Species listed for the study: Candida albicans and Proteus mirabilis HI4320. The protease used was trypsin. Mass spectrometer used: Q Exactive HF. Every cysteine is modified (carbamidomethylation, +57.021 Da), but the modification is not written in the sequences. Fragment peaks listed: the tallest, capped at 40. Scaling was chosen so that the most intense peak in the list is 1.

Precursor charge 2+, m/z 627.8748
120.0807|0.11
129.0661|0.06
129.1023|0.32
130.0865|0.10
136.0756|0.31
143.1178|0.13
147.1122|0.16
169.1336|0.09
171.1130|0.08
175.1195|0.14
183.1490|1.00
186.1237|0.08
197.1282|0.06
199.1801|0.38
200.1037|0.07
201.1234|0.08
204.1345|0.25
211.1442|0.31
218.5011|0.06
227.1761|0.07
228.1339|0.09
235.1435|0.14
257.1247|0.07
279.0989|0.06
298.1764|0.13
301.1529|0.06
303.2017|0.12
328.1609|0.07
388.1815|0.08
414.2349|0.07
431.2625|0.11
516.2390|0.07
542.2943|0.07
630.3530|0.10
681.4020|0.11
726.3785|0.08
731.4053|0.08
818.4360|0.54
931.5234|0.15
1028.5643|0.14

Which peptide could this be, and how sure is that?
  LIPLSTAQQVGK (0.99)

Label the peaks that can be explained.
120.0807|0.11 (unassigned)
129.0661|0.06 (unassigned)
129.1023|0.32 (y1-H2O)
130.0865|0.10 (y1-NH3)
136.0756|0.31 (unassigned)
143.1178|0.13 (unassigned)
147.1122|0.16 (y1)
169.1336|0.09 (unassigned)
171.1130|0.08 (unassigned)
175.1195|0.14 (unassigned)
183.1490|1.00 (unassigned)
186.1237|0.08 (y2-H2O)
197.1282|0.06 (unassigned)
199.1801|0.38 (a2)
200.1037|0.07 (unassigned)
201.1234|0.08 (unassigned)
204.1345|0.25 (y2)
211.1442|0.31 (unassigned)
218.5011|0.06 (unassigned)
227.1761|0.07 (b2)
228.1339|0.09 (unassigned)
235.1435|0.14 (unassigned)
257.1247|0.07 (unassigned)
279.0989|0.06 (unassigned)
298.1764|0.13 (int. PLS)
301.1529|0.06 (int. TAQ)
303.2017|0.12 (y3)
328.1609|0.07 (int. AQQ)
388.1815|0.08 (int. STAQ)
414.2349|0.07 (y4-NH3)
431.2625|0.11 (y4)
516.2390|0.07 (unassigned)
542.2943|0.07 (y5-NH3)
630.3530|0.10 (y6)
681.4020|0.11 (unassigned)
726.3785|0.08 (unassigned)
731.4053|0.08 (y7)
818.4360|0.54 (y8)
931.5234|0.15 (y9)
1028.5643|0.14 (y10)